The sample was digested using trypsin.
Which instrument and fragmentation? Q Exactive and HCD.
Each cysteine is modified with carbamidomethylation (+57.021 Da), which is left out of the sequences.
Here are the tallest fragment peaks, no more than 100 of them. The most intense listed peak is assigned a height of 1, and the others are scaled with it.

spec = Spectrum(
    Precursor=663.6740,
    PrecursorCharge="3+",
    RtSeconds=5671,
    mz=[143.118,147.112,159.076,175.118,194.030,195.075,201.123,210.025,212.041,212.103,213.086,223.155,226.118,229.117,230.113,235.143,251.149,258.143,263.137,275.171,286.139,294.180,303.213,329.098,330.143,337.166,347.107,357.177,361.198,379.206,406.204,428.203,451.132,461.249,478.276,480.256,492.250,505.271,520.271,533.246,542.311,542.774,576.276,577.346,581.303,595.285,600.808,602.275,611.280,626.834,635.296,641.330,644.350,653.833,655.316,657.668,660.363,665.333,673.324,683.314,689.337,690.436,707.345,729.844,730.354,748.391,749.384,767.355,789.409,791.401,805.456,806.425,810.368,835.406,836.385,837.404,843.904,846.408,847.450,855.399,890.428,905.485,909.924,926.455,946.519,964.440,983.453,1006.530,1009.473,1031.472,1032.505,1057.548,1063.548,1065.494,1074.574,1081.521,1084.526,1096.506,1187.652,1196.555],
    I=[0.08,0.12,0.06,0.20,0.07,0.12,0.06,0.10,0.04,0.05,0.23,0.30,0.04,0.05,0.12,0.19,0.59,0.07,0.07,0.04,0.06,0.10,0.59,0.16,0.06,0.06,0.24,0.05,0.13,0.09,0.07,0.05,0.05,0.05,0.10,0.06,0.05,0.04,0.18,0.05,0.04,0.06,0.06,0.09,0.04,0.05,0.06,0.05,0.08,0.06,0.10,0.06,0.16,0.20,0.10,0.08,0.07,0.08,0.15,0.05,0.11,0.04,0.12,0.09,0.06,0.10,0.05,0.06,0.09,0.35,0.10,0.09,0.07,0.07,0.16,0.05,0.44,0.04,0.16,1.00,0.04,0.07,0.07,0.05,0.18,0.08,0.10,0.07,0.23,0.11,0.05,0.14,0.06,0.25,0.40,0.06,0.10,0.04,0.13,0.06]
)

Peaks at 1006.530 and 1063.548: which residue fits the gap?
The two peaks differ by 57.018; this matches glycine (G), residue mass 57.021.

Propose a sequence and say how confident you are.
RAGSSVTFVTGHEEIDKR (near certain)

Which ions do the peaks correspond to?
175.118 -> y1 | 303.213 -> y2 | 492.250 -> y8²⁺ | 542.774 -> y9²⁺ | 600.808 -> b12²⁺ | 641.330 -> b7-H2O | 657.668 -> p-H2O³⁺ | 660.363 -> y5 | 665.333 -> b13²⁺ | 729.844 -> b14²⁺ | 789.409 -> y6 | 806.425 -> b8 | 835.406 -> b16-NH3²⁺ | 843.904 -> b16²⁺ | 905.485 -> b9 | 926.455 -> y7 | 1006.530 -> b10 | 1063.548 -> b11 | 1084.526 -> y9

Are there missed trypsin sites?
After R1 and K17; 2 in total.

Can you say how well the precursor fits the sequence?
The m/z should be 663.6765 in theory, so the error is -3.7 ppm.

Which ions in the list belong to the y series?
y1, y2, y5, y6, y7, y8 and y9.

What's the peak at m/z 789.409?
The ion y6 accounts for m/z 789.409: the last 6 residues (EEIDKR), charge 1+.